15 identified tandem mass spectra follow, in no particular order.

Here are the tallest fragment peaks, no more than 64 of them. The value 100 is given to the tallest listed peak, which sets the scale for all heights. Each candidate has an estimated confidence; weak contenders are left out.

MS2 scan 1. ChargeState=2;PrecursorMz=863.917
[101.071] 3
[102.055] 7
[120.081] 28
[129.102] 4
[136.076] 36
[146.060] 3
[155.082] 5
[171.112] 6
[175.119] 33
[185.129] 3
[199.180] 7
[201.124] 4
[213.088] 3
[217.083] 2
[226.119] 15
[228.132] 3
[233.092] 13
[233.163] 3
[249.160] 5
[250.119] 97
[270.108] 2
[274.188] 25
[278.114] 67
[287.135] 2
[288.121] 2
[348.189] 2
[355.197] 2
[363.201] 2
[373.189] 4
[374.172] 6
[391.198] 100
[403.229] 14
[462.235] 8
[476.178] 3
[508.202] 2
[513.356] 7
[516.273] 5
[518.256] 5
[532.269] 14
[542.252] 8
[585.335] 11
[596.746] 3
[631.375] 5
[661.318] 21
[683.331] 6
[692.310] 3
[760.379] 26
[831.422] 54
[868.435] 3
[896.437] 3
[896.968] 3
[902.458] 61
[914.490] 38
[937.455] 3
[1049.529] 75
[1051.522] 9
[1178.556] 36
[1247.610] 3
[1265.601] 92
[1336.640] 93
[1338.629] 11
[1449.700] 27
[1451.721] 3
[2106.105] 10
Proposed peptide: NYLASEFAAVEEEVR (99%)
Chemical formula: C76H115N19O27
Marked peaks: 102.055 -> immonium E | 120.081 -> immonium F | 136.076 -> immonium Y | 171.112 -> int. AV | 175.119 -> y1 | 185.129 -> int. LA | 217.083 -> int. SE | 250.119 -> a2 | 270.108 -> int. ASE-H2O | 274.188 -> y2 | 278.114 -> b2 | 288.121 -> int. ASE | 348.189 -> int. YLA | 363.201 -> a3 | 373.189 -> b3-H2O | 374.172 -> b3-NH3 | 391.198 -> b3 | 403.229 -> y3 | 462.235 -> b4 | 532.269 -> y4 | 661.318 -> y5 | 760.379 -> y6 | 831.422 -> y7 | 902.458 -> y8 | 1049.529 -> y9 | 1178.556 -> y10 | 1265.601 -> y11 | 1336.640 -> y12

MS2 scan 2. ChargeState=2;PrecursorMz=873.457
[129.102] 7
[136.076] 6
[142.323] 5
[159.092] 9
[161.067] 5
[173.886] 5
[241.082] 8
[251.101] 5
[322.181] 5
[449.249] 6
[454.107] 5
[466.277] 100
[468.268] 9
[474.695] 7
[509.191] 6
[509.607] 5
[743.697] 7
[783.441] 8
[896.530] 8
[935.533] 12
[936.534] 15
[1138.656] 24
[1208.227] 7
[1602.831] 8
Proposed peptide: SYEEVLELFAVPPPR (90%)
Chemical formula: C82H124N18O24
Marked peaks: 136.076 -> immonium Y | 251.101 -> b2 | 449.249 -> y4-NH3 | 466.277 -> y4 | 509.191 -> b4 | 783.441 -> y7 | 896.530 -> y8 | 1138.656 -> y10

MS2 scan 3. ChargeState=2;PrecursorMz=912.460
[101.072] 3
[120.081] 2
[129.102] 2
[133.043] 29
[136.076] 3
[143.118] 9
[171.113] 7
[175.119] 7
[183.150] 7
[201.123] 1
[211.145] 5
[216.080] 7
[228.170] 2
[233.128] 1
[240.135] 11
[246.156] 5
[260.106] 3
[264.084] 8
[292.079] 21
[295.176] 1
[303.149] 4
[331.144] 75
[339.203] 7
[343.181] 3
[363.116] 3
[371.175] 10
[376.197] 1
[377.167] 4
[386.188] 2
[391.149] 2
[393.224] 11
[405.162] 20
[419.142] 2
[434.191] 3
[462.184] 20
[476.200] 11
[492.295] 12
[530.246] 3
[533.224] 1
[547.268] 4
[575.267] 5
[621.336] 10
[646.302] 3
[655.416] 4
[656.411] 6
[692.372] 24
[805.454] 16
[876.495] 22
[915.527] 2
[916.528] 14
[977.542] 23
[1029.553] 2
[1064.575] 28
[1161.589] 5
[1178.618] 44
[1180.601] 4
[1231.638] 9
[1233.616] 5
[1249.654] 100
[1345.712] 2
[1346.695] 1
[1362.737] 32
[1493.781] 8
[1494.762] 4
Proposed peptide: AVC[+57.0215]MIANSTAIAEVFAR (99%)
Chemical formula: C78H130N22O24S2
Marked peaks: 120.081 -> immonium F | 133.043 -> immonium C(cam) | 143.118 -> a2 | 171.113 -> b2 | 175.119 -> y1 | 246.156 -> y2 | 260.106 -> int. VC[+57.0215] | 264.084 -> int. C[+57.0215]M-CO | 292.079 -> int. C[+57.0215]M | 303.149 -> a3 | 331.144 -> b3 | 376.197 -> y3-NH3 | 391.149 -> int. VC[+57.0215]M | 393.224 -> y3 | 405.162 -> int. C[+57.0215]MI | 434.191 -> a4 | 462.184 -> b4 | 476.200 -> int. C[+57.0215]MIA | 492.295 -> y4 | 575.267 -> b5 | 621.336 -> y5 | 646.302 -> b6 | 692.372 -> y6 | 805.454 -> y7 | 876.495 -> y8 | 977.542 -> y9 | 1064.575 -> y10 | 1161.589 -> y11-NH3 | 1178.618 -> y11 | 1231.638 -> y12-H2O | 1249.654 -> y12 | 1345.712 -> y13-NH3 | 1362.737 -> y13 | 1493.781 -> y14

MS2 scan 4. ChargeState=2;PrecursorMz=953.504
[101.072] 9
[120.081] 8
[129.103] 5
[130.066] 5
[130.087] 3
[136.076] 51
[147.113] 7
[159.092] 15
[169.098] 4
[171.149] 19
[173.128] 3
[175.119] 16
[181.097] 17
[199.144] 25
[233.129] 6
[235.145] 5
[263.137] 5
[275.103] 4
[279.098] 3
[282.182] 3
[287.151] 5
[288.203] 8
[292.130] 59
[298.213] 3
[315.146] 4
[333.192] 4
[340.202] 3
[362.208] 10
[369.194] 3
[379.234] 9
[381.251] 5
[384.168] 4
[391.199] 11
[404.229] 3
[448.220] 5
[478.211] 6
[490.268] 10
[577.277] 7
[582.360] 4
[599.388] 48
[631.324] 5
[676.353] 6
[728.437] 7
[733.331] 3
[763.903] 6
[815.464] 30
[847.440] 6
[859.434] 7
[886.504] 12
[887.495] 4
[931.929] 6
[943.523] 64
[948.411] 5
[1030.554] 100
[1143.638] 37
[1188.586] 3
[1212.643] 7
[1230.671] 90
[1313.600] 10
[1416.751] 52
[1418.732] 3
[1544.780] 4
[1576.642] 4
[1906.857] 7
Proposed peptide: VVYQWSLSGASEPTLLR (99%)
Chemical formula: C87H136N22O26
Marked peaks: 101.072 -> immonium Q | 136.076 -> immonium Y | 159.092 -> immonium W | 171.149 -> a2 | 175.119 -> y1 | 199.144 -> b2 | 287.151 -> int. QW-CO | 288.203 -> y2 | 292.130 -> int. YQ | 315.146 -> int. QW | 362.208 -> b3 | 391.199 -> int. VYQ | 478.211 -> int. YQW | 490.268 -> b4 | 577.277 -> int. VYQW | 582.360 -> y5-NH3 | 599.388 -> y5 | 676.353 -> b5 | 728.437 -> y6 | 763.903 -> y14-H2O++ | 815.464 -> y7 | 859.434 -> b7-NH3 | 886.504 -> y8 | 943.523 -> y9 | 1030.554 -> y10 | 1143.638 -> y11 | 1230.671 -> y12 | 1416.751 -> y13

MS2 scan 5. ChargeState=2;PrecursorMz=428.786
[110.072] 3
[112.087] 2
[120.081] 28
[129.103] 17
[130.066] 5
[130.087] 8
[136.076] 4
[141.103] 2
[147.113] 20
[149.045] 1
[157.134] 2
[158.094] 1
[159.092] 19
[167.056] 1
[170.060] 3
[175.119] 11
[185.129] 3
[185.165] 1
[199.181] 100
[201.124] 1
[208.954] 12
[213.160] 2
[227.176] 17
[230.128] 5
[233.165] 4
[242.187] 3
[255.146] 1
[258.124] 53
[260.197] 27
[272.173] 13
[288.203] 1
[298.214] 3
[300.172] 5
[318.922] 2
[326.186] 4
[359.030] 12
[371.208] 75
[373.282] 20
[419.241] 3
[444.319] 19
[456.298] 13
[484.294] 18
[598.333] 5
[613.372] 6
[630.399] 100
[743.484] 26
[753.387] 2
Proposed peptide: IIWALIK (99%)
Chemical formula: C44H73N9O8
Marked peaks: 129.103 -> y1-H2O | 130.087 -> y1-NH3 | 147.113 -> y1 | 157.134 -> int. AL-CO | 159.092 -> immonium W | 185.129 -> int. AL | 199.181 -> a2 | 227.176 -> b2 | 230.128 -> int. WA-CO | 242.187 -> y2-H2O | 258.124 -> int. WA | 260.197 -> y2 | 298.214 -> int. ALI | 300.172 -> int. IW | 371.208 -> int. IWA | 373.282 -> y3 | 444.319 -> y4 | 456.298 -> a4 | 484.294 -> b4 | 613.372 -> y5-NH3 | 630.399 -> y5 | 743.484 -> y6

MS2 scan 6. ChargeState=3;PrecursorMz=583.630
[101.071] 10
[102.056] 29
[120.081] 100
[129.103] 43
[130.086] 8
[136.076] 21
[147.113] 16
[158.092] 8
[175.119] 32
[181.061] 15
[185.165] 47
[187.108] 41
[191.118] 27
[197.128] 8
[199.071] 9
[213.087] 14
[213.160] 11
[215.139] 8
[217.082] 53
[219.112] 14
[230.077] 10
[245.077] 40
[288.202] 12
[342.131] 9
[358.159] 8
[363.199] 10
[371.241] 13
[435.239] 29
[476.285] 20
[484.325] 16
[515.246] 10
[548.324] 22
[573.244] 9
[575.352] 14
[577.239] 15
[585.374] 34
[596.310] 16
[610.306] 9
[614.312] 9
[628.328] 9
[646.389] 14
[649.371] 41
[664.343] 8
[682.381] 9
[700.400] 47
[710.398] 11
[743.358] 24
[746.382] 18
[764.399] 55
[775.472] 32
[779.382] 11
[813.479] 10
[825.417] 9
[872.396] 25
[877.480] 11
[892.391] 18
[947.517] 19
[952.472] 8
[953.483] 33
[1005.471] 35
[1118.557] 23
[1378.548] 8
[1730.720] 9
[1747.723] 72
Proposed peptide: DELKQEELDTLM[+15.9949]LR (99%)
Chemical formula: C73H125N19O28S
Marked peaks: 101.071 -> immonium Q | 102.056 -> immonium E | 158.092 -> y1-NH3 | 175.119 -> y1 | 217.082 -> a2 | 245.077 -> b2 | 288.202 -> y2 | 358.159 -> b3 | 371.241 -> y3-CH4SO | 435.239 -> y3 | 484.325 -> y4-CH4SO | 515.246 -> int. KQEE | 548.324 -> y4 | 585.374 -> y5-CH4SO | 596.310 -> b5-H2O | 614.312 -> b5 | 649.371 -> y5 | 700.400 -> y6-CH4SO | 743.358 -> b6 | 746.382 -> y6-H2O | 764.399 -> y6 | 813.479 -> y7-CH4SO | 872.396 -> b7 | 877.480 -> y7

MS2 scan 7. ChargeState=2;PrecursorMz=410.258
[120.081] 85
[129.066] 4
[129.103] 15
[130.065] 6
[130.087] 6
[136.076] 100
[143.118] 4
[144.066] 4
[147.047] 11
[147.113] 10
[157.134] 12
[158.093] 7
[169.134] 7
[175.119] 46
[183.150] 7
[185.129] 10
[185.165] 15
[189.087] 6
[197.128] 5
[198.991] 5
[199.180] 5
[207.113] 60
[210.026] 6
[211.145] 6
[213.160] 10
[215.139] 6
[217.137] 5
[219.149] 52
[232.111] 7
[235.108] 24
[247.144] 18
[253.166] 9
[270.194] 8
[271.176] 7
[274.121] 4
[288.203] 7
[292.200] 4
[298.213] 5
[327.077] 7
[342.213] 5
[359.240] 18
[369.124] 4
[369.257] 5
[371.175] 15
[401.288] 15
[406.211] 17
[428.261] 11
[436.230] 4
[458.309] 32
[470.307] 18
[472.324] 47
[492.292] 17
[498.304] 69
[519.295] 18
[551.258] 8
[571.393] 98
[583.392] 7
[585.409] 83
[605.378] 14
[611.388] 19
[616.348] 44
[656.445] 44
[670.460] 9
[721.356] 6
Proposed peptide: YALALLR (99%)
Chemical formula: C39H66N10O9
Marked peaks: 136.076 -> immonium Y | 158.093 -> y1-NH3 | 175.119 -> y1 | 207.113 -> a2 | 235.108 -> b2 | 270.194 -> y2-H2O | 271.176 -> y2-NH3 | 288.203 -> y2 | 298.213 -> int. LAL | 401.288 -> y3 | 472.324 -> y4 | 585.409 -> y5 | 656.445 -> y6

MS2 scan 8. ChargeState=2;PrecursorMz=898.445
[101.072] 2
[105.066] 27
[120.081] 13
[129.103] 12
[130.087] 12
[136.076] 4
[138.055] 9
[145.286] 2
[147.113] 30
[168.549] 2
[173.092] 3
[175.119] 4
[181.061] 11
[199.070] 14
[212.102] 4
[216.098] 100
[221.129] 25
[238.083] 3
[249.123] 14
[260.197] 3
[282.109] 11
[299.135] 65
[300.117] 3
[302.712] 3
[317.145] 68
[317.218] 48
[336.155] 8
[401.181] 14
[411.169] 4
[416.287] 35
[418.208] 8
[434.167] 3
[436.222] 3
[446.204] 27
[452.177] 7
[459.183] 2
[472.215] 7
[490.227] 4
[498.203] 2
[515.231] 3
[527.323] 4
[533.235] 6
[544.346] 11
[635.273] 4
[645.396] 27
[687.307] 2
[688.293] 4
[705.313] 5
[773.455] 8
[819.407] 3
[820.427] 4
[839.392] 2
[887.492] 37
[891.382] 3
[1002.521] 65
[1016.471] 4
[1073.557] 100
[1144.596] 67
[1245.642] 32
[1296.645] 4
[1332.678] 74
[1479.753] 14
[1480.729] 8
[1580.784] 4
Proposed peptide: SQTFSTAADNQTQVGIK (99%)
Chemical formula: C75H122N22O29
Marked peaks: 101.072 -> immonium Q | 120.081 -> immonium F | 129.103 -> y1-H2O | 130.087 -> y1-NH3 | 147.113 -> y1 | 173.092 -> int. TA | 199.070 -> b2-NH3 | 216.098 -> b2 | 221.129 -> int. TF-CO | 249.123 -> int. TF | 260.197 -> y2 | 299.135 -> b3-H2O | 300.117 -> b3-NH3 | 317.145 -> b3 | 317.218 -> y3 | 336.155 -> int. TFS | 416.287 -> y4 | 446.204 -> b4-H2O | 459.183 -> int. DNQT | 472.215 -> int. NQTQ | 527.323 -> y5-NH3 | 533.235 -> b5-H2O | 544.346 -> y5 | 635.273 -> b6-NH3 | 645.396 -> y6 | 773.455 -> y7 | 887.492 -> y8 | 891.382 -> b9-H2O | 1002.521 -> y9 | 1073.557 -> y10 | 1144.596 -> y11 | 1245.642 -> y12 | 1332.678 -> y13 | 1479.753 -> y14 | 1580.784 -> y15

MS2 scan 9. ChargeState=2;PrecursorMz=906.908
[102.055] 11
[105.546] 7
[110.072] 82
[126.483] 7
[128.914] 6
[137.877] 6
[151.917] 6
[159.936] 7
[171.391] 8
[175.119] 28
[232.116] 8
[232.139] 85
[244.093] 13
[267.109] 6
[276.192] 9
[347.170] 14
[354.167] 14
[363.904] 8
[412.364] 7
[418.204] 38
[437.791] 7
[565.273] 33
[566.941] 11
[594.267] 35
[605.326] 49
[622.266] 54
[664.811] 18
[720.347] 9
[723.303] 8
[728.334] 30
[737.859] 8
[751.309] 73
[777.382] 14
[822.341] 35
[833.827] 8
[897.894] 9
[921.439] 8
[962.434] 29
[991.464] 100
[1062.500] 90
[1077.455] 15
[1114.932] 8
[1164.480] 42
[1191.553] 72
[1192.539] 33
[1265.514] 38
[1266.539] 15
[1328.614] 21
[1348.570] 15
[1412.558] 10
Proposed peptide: [-17.0265]-QIEMHEAAAEDTELSR (99%)
Chemical formula: C74H117N21O30S
Marked peaks: 102.055 -> immonium E | 110.072 -> immonium H | 175.119 -> y1 | 267.109 -> int. HE | 354.167 -> b3 | 594.267 -> a5 | 605.326 -> y5 | 622.266 -> b5 | 664.811 -> y12++ | 720.347 -> y6 | 751.309 -> b6 | 822.341 -> b7 | 897.894 -> p-H2O++ | 991.464 -> y9 | 1062.500 -> y10 | 1191.553 -> y11 | 1328.614 -> y12

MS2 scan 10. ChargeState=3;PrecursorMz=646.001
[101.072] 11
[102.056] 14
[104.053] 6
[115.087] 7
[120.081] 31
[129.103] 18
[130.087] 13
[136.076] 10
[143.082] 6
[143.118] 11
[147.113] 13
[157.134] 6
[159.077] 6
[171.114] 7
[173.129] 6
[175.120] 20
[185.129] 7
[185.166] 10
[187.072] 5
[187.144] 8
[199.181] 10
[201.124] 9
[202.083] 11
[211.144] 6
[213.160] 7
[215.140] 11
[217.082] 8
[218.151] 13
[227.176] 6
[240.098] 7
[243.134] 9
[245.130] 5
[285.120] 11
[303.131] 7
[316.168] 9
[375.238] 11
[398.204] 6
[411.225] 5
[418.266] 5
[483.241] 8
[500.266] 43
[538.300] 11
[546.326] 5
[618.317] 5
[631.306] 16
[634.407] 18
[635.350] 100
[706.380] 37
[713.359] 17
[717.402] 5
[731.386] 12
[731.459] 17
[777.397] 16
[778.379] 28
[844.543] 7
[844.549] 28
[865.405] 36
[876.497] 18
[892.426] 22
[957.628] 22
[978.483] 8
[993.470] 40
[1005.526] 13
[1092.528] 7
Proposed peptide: SNTILMALVTDAC[+57.0215]QSIAK (99%)
Chemical formula: C81H142N22O28S2
Marked peaks: 101.072 -> immonium Q | 104.053 -> immonium M | 129.103 -> y1-H2O | 130.087 -> y1-NH3 | 147.113 -> y1 | 201.124 -> y2-NH3 | 202.083 -> b2 | 218.151 -> y2 | 285.120 -> b3-H2O | 303.131 -> b3 | 316.168 -> int. LMA | 398.204 -> b4-H2O | 418.266 -> y4 | 546.326 -> y5 | 713.359 -> b7-H2O | 731.386 -> b7 | 777.397 -> y7 | 892.426 -> y8 | 993.470 -> y9 | 1092.528 -> y10

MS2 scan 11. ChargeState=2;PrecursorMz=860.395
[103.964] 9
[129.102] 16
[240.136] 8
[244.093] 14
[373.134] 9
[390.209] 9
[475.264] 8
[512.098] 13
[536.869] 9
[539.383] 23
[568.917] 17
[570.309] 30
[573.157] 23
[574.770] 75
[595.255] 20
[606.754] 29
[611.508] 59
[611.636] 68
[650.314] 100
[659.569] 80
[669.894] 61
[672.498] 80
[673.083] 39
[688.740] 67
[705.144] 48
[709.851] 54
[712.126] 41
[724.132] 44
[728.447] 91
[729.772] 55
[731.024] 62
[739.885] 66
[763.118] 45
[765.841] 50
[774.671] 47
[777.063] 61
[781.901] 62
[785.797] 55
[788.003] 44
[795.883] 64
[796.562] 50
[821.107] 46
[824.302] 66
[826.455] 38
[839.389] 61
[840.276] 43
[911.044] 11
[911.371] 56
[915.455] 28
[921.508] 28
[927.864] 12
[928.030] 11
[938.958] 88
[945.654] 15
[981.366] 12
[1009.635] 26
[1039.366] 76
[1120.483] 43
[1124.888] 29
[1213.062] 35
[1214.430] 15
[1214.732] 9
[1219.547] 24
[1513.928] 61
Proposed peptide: NEEKVDNVDTADNTR (90%)
Chemical formula: C67H110N22O31
Marked peaks: 244.093 -> b2 | 373.134 -> b3 | 390.209 -> y3 | 1120.483 -> y10 | 1219.547 -> y11

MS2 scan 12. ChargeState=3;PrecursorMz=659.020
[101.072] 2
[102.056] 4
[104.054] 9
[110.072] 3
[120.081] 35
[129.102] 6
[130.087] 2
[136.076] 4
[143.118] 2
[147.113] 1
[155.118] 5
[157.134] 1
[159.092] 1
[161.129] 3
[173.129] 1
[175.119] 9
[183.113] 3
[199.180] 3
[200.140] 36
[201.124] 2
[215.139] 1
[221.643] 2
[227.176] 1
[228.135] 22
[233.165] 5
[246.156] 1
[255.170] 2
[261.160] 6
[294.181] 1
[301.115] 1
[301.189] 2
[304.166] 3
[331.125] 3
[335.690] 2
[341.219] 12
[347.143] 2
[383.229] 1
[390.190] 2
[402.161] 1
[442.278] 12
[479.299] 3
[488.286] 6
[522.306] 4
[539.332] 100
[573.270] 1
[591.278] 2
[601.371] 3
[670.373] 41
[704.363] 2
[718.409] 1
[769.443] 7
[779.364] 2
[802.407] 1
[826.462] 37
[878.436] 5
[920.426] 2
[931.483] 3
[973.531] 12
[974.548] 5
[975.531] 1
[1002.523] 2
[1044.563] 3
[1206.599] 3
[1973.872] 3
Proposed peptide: NIIFLTNDAFGVMPPVAR (99%)
Chemical formula: C91H143N23O24S
Marked peaks: 104.054 -> immonium M | 120.081 -> immonium F | 175.119 -> y1 | 199.180 -> int. II-CO | 200.140 -> a2 | 215.139 -> int. LT | 221.643 -> y4++ | 227.176 -> int. II | 228.135 -> b2 | 233.165 -> int. IF-CO | 246.156 -> y2 | 261.160 -> int. IF | 294.181 -> int. PPV | 301.115 -> int. NDA | 304.166 -> int. FGV | 331.125 -> int. TND | 335.690 -> y6++ | 341.219 -> b3 | 402.161 -> int. TNDA | 442.278 -> y4 | 488.286 -> b4 | 522.306 -> y5-NH3 | 539.332 -> y5 | 601.371 -> b5 | 670.373 -> y6 | 769.443 -> y7 | 826.462 -> y8 | 931.483 -> b8 | 973.531 -> y9 | 1002.523 -> b9 | 1044.563 -> y10

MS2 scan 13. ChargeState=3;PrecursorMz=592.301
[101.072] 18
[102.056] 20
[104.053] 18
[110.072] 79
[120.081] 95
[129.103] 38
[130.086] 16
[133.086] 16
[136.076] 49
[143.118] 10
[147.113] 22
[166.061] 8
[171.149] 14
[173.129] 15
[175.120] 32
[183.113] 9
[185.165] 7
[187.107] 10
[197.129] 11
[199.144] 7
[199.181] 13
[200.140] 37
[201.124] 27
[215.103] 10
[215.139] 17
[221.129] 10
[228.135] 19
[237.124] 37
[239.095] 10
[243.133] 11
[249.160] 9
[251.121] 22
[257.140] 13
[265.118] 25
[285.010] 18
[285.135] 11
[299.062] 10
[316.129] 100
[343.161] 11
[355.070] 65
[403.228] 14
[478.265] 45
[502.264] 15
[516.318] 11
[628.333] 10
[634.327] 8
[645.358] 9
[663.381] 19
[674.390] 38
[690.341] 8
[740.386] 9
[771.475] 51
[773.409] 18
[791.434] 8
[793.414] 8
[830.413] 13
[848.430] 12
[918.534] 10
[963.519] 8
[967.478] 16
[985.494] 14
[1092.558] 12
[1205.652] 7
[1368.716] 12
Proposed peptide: MFQYLEGLYKPETR (99%)
Chemical formula: C82H123N19O23S
Marked peaks: 101.072 -> immonium Q | 102.056 -> immonium E | 104.053 -> immonium M | 120.081 -> immonium F | 136.076 -> immonium Y | 175.120 -> y1 | 251.121 -> a2 | 502.264 -> y4 | 740.386 -> y12-NH3++ | 793.414 -> y6 | 963.519 -> y8 | 1092.558 -> y9 | 1205.652 -> y10 | 1368.716 -> y11

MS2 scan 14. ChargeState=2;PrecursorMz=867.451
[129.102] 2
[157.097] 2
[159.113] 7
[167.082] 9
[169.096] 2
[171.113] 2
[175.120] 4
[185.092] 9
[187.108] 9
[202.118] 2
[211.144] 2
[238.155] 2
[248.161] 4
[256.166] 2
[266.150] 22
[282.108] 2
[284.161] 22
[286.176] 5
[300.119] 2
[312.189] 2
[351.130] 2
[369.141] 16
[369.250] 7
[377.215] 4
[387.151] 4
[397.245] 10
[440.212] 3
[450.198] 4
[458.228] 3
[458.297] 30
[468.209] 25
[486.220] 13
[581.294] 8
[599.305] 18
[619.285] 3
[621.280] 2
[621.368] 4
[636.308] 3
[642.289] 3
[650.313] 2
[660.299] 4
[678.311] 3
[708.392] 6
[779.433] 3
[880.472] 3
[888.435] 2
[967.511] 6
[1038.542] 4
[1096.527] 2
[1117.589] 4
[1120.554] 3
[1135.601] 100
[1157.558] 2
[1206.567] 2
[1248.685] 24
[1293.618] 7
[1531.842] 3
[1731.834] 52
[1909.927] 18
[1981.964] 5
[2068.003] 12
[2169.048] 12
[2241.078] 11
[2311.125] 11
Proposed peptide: SDPSVLPASTASYPITK (99%)
Chemical formula: C77H124N18O27
Marked peaks: 129.102 -> y1-H2O | 157.097 -> int. PS-CO | 159.113 -> int. SV-CO | 167.082 -> int. PS-H2O | 169.096 -> int. PA | 185.092 -> int. PS | 187.108 -> int. SV | 211.144 -> int. LP | 248.161 -> y2 | 266.150 -> int. PSV-H2O | 282.108 -> b3-H2O | 284.161 -> int. PSV | 300.119 -> b3 | 312.189 -> int. PIT | 369.141 -> b4-H2O | 387.151 -> b4 | 397.245 -> int. PSVL | 458.228 -> a5 | 458.297 -> y4 | 468.209 -> b5-H2O | 486.220 -> b5 | 581.294 -> b6-H2O | 599.305 -> b6 | 621.368 -> y5 | 708.392 -> y6 | 779.433 -> y7 | 880.472 -> y8 | 967.511 -> y9 | 1038.542 -> y10 | 1117.589 -> y11-H2O | 1135.601 -> y11 | 1248.685 -> y12 | 1531.842 -> y15

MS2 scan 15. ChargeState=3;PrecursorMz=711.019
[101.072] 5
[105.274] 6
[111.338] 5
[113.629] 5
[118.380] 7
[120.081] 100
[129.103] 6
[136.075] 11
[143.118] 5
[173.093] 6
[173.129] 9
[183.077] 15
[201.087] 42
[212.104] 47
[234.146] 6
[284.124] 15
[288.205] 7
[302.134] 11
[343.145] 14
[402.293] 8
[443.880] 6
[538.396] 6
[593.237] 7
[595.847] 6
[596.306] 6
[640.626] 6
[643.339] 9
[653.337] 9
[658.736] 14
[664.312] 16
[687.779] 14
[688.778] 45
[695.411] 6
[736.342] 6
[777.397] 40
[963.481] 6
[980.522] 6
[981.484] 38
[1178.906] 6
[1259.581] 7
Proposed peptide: AETVFIPNMFGFLDSDLSK (90%)
Chemical formula: C98H147N21O30S
Marked peaks: 120.081 -> immonium F | 129.103 -> y1-H2O | 173.093 -> a2 | 183.077 -> b2-H2O | 201.087 -> b2 | 212.104 -> int. PN | 234.146 -> y2 | 284.124 -> b3-H2O | 302.134 -> b3 | 343.145 -> int. PNM | 643.339 -> b6-H2O | 664.312 -> y6 | 777.397 -> y7 | 963.481 -> y9-H2O | 981.484 -> y9 | 1259.581 -> y11

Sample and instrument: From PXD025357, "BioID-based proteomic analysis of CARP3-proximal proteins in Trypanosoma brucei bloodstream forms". The specimen is from Trypanosoma brucei. BioID streptavidin enrichment; short SDS-PAGE single band, reduction, alkylation, in-gel trypsin digest; nanoLC C18 108 min gradient on Q Exactive, positive mode, top-12 data-dependent HCD. Protease: trypsin. Data were collected on Q Exactive. Peaks come from MaxQuant's processed lists, in which most multiply charged fragments are given as 1+.